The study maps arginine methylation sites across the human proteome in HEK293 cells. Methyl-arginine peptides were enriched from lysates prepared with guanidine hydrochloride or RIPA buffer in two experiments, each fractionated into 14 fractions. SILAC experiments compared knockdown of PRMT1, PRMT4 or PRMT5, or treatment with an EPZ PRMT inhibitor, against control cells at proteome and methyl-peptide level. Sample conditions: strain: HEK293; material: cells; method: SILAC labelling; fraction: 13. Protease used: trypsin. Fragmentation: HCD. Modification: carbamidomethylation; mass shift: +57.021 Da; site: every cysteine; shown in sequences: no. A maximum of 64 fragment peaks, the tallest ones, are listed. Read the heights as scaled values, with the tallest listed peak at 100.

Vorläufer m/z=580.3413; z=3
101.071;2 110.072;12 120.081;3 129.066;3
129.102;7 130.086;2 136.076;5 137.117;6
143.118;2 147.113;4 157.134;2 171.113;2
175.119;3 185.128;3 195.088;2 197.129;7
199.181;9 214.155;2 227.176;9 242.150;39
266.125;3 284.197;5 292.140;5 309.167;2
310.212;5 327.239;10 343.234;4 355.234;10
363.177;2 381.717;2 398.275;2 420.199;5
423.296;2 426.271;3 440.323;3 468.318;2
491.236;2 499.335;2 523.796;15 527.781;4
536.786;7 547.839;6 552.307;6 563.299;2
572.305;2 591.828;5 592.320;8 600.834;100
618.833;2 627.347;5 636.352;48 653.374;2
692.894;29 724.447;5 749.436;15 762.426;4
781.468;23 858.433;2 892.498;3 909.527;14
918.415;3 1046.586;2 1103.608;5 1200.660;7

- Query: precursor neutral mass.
  1738.002 Da, i.e. (m/z − 1.00728) × 3.

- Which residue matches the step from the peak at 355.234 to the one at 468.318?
  They sit 113.084 apart, and that matches leucine or isoleucine (L/I) (residue mass 113.084).

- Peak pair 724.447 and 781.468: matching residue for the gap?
  The interval measures 57.021 and matches glycine (G), residue mass 57.021.

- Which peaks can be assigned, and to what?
  * 101.071 = a2
* 110.072 = immonium H
* 129.066 = b2
* 129.102 = y1-H2O
* 130.086 = y1-NH3
* 143.118 = int. GL-CO
* 147.113 = y1
* 157.134 = int. LA-CO
* 171.113 = int. GL
* 185.128 = int. LA
* 195.088 = int. GH
* 197.129 = int. PV
* 199.181 = int. LL-CO
* 214.155 = a3
* 227.176 = int. LL
* 242.150 = b3
* 266.125 = int. HQ
* 284.197 = int. GLL
* 292.140 = int. PGH
* 327.239 = a4
* 343.234 = y3
* 355.234 = b4
* 363.177 = int. APGH
* 420.199 = int. PGHQ
* 440.323 = a5
* 468.318 = b5
* 499.335 = y4
* 523.796 = y9²⁺
* 552.307 = y10²⁺
* 592.320 = y11-NH3²⁺
* 600.834 = y11²⁺
* 636.352 = y12²⁺
* 692.894 = y13²⁺
* 724.447 = y6
* 749.436 = y14²⁺
* 781.468 = y7
* 892.498 = y8-NH3
* 909.527 = y8
* 1046.586 = y9
* 1103.608 = y10
* 1200.660 = y11

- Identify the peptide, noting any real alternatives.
  AGLLLAPGHQGPQRPVK, firm

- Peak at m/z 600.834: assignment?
  m/z 600.834: y11²⁺, the last 11 residues (PGHQGPQRPVK), charge 2+.

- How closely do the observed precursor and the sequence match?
  Error +1.1 ppm vs. calculated m/z 580.3407.

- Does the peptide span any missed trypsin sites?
  No missed sites.

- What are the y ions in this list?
  y1, y3, y4, y6, y7, y8, y9, y10, y11, y12, y13 and y14.